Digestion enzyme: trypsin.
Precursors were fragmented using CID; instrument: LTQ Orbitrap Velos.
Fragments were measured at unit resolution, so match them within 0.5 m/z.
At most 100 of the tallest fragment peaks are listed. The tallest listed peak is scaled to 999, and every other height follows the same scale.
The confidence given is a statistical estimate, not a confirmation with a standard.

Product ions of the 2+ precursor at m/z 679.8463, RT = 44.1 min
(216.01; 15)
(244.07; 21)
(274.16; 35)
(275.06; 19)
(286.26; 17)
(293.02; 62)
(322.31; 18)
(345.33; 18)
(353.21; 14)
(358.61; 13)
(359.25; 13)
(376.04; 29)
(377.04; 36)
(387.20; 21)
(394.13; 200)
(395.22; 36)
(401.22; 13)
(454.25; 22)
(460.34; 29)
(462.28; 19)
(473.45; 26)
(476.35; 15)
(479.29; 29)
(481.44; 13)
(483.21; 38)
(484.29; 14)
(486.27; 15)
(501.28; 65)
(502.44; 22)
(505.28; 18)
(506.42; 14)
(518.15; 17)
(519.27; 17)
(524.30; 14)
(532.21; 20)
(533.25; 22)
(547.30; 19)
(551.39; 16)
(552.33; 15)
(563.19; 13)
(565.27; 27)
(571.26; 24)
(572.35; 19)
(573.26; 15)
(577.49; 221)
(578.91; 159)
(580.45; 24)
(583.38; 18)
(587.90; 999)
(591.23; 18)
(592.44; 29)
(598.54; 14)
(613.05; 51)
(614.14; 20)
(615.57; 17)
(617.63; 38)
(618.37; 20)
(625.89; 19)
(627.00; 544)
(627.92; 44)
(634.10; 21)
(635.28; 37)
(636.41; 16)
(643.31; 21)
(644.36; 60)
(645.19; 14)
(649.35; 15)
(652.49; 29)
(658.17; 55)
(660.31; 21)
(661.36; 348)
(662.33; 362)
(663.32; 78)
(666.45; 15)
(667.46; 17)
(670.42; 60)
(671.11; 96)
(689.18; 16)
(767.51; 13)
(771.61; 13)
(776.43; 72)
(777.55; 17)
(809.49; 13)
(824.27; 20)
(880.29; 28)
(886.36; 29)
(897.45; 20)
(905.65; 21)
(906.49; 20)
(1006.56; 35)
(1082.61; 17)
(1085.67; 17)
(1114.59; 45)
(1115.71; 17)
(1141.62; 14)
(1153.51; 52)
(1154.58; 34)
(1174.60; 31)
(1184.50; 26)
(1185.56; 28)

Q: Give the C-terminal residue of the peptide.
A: Arginine, i.e. R.

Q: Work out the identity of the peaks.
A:
y2 +VR 274.16
y4 +DA 460.34
y7 +STQ 776.43
y9 +TE 1006.56
y11 +PA 1174.60
y11^2 587.90
y12^2 +L 644.36
b5 454.25
b7 +ES 670.42
b12 1184.50
y5-NH3 571.26
y11-H2O^2 578.91
b6-H2O 565.27
prec-H2O^2 671.11
y7+i 777.55

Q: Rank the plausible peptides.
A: ALPATESTQDAVR
Confidence: 99%
Other contenders: -

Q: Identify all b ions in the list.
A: b5, b7 and b12.

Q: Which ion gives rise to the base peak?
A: The signal at m/z 587.90 is annotated y11^2: the last 11 residues (PATESTQDAVR), charge 2+.

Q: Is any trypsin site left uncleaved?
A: Count: 0.

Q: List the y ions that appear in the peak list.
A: y2, y4, y7, y9, y11 and y12.